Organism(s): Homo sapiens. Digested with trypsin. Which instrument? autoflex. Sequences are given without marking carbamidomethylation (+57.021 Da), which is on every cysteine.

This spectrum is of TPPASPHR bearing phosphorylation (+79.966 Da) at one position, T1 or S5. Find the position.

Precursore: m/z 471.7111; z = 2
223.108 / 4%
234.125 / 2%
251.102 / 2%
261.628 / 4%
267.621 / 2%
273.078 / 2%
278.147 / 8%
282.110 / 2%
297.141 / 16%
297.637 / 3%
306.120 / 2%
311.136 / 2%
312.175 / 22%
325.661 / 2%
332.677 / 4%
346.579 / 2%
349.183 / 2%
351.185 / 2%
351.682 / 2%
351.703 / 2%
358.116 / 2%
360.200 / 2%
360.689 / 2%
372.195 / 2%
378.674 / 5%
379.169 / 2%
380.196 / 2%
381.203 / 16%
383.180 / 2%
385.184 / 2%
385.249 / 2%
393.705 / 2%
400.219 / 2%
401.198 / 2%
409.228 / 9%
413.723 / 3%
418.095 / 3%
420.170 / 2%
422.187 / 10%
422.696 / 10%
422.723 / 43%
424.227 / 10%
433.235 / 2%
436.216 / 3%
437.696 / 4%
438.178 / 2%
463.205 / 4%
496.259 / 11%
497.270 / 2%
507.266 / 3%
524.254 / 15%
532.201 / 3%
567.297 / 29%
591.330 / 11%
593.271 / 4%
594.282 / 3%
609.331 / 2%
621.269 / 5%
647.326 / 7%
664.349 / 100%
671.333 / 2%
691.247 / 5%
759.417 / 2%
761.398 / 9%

Answer: T1 (T(ph)PPASPHR). Checked against y7++ at 381.203, y5+ at 567.297 and y6+ at 664.349: T1 fits, no fit for S5.

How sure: firm
Fragment ions:
b3-H3PO4+	278.147
y2+	312.175
y6++	332.677
b4-H3PO4+	349.183
b3-H2O+	358.116
y7-H2O++	372.195
y7++	381.203
y3+	409.228
parent-H3PO4++	422.723
b5-H3PO4+	436.216
y4+	496.259
y5+	567.297
y6-NH3+	647.326
y6+	664.349
y7+	761.398